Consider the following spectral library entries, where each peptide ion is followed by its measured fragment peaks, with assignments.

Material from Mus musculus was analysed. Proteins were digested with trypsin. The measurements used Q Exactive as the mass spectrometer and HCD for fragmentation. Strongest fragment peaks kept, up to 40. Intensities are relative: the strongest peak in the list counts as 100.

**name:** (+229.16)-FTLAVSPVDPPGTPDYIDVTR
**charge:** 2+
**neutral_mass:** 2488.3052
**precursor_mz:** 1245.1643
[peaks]
136.076 3.8 immonium Y
158.093 3.2 y1-NH3
175.119 15.4 y1
186.153 3.7
188.160 6.3
213.087 5.3 internal DP
230.171 59.5 whole tag
312.156 4.1 internal PVD
349.244 17.7 a1
375.235 29.0 y3
376.151 3.1 internal PDY
376.277 3.3
377.239 41.1 b1
392.182 3.7 internal DYI
434.261 13.3
450.292 10.8 a2
460.276 9.9 b2-H2O
478.287 55.9 b2
519.351 3.2
547.345 10.0
563.376 16.0 a3
573.361 11.1 b3-H2O
590.384 3.3
591.371 64.9 b3
634.414 8.4 a4
662.408 100.0 b4
733.483 7.4 a5
761.477 37.5 b5
766.411 27.1 y6
820.515 3.8 a6
830.499 5.5 b6-H2O
848.509 23.0 b6
956.435 3.3
978.488 5.3 y8
1136.561 8.2 y10
1159.657 9.1 b9
1312.655 9.1 y12-H2O
1313.659 10.6 y12-H2O iso1
1330.666 28.0 y12
1331.668 29.1 y12 iso1
Reliability: 99%

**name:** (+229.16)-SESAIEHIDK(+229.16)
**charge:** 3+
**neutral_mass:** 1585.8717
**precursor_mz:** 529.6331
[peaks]
102.056 7.8 immonium E
110.072 100.0 immonium H
136.076 1.9
158.118 3.9
175.119 6.1
176.160 2.9
188.128 1.9
188.160 2.8
221.104 9.9
223.155 11.9 internal HI-CO
230.170 34.6 whole tag
248.181 1.8
249.098 13.1 internal EH-H2O
251.151 6.2 internal HI
267.109 8.1 internal EH
288.203 4.7
317.203 3.5 b1
371.227 5.8 y4(2+)
376.276 62.8 y1
418.250 2.3 a2
442.248 1.8
446.245 10.3 b2
481.327 2.4
491.303 42.3 y2
492.255 5.9 b7(2+)
492.755 6.1 b7(2+) iso1
505.283 2.3 a3
515.267 5.8 b3-H2O
531.333 3.2
533.277 20.9 b3
574.305 1.8
576.320 13.1 a4
586.303 5.6 b4-H2O
604.315 53.4 b4
604.388 26.0 y3
689.403 5.1 a5
717.398 24.0 b5
741.447 4.8 y4
818.448 5.3 a6
846.442 27.3 b6
Reliability: 99%

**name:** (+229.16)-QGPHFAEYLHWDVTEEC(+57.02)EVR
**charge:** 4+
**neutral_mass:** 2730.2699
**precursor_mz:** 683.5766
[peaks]
110.072 100.0 immonium H
120.081 17.3 immonium F
136.076 8.2 immonium Y
159.092 24.2 immonium W
175.119 12.3 y1
219.113 4.0 internal FA
230.170 17.3 whole tag
274.188 14.7 y2
302.182 9.2
311.187 50.7
325.185 44.6 b4(2+)
358.229 11.6 b1
376.276 10.6
384.722 7.0
398.719 21.7 b5(2+)
415.251 41.6 b2
429.738 4.0
434.238 20.4 b6(2+)
443.735 12.0
458.282 10.8
463.308 20.6
484.762 4.8
498.759 50.1 b7(2+)
508.257 21.3
512.304 7.5 b3
563.262 7.6 y4
566.295 7.3
571.281 4.7 b8-H2O(2+)
580.291 23.9 b8(2+)
591.367 8.2
621.373 6.9
649.362 15.3 b4
653.376 7.0
692.303 6.3 y5
749.404 19.9
791.483 5.6
821.347 5.1 y6
922.395 11.0 y7
1021.462 9.0 y8
1136.490 7.1 y9
Reliability: 99%